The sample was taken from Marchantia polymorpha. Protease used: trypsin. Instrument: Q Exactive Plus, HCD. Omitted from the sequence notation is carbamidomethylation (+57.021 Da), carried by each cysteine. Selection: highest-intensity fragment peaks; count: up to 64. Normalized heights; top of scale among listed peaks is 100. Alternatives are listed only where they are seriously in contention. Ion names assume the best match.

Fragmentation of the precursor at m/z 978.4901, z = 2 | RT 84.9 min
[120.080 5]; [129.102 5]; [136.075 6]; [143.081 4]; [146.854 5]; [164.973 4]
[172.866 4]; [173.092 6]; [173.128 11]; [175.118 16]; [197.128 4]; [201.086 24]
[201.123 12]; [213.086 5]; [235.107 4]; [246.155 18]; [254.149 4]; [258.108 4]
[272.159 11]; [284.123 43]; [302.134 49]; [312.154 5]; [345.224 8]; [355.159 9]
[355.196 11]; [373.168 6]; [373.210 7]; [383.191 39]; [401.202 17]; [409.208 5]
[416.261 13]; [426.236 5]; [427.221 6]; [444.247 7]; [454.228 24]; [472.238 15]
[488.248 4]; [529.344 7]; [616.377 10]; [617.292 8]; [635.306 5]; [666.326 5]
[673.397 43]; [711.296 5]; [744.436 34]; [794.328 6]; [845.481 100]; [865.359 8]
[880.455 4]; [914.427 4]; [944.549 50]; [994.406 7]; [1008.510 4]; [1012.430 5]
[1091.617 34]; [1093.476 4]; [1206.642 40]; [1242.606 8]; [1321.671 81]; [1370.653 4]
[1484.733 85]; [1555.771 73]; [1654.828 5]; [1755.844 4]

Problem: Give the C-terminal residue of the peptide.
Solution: Arginine, i.e. R.

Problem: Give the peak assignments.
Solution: {"175.118": "y1", "246.155": "y2", "345.224": "y3", "416.261": "y4", "529.344": "y5", "616.377": "y6", "673.397": "y7", "744.436": "y8", "845.481": "y9", "944.549": "y10", "1091.617": "y11", "1206.642": "y12", "1321.671": "y13", "1484.733": "y14", "1555.771": "y15", "1654.828": "y16", "201.086": "b2", "302.134": "b3", "401.202": "b4", "472.238": "b5", "635.306": "b6", "865.359": "b8", "1012.430": "b9", "284.123": "b3-H2O", "383.191": "b4-H2O", "454.228": "b5-H2O", "617.292": "b6-H2O", "994.406": "b9-H2O", "1093.476": "b10-H2O", "173.092": "a2", "373.210": "a4", "444.247": "a5", "173.128": "internal TV-CO", "201.123": "internal TV", "235.107": "internal AY", "254.149": "internal TVA-H2O", "272.159": "internal TVA", "120.080": "immonium F", "136.075": "immonium Y"}

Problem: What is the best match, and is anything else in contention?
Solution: AETVAYDDFVTAGSLAVAR
ID confidence: secure, 99%
Other possibilities: none

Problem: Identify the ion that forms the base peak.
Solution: What appears at m/z 845.481 is y9, namely the last 9 residues (TAGSLAVAR), charge 1+.